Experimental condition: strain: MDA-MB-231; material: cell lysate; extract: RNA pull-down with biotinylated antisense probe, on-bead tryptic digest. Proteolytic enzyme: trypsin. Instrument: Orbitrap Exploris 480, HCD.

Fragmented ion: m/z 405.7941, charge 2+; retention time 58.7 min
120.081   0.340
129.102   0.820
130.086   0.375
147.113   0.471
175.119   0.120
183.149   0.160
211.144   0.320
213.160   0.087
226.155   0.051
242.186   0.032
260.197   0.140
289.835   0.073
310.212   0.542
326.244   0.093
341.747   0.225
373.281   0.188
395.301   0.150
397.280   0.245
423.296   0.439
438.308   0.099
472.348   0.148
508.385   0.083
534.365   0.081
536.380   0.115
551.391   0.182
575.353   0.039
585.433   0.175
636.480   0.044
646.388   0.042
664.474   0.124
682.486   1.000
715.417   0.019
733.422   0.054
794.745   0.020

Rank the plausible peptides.
KPLVLLK
How sure: 0.99

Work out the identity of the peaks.
y1 147.113, y2 260.197, y3 373.281, y4 472.348, y5 585.433, y6 682.486, y6++ 341.747, b2 226.155, b4 438.308, b5 551.391, b6 664.474, y1-H2O 129.102, y1-NH3 130.086, y2-H2O 242.186, b4-NH3++ 211.144, b5-NH3 534.365, a6 636.480, p-NH3++ 397.280, internal LV 213.160, internal PLV 310.212, internal LVL 326.244, internal PLVL 423.296, internal PLVLL 536.380

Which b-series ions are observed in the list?
b2, b4, b5 and b6.

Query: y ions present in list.
y1, y2, y3, y4, y5 and y6.

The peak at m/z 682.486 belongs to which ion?
m/z 682.486 corresponds to y6, i.e. the last 6 residues (PLVLLK), charge 1+.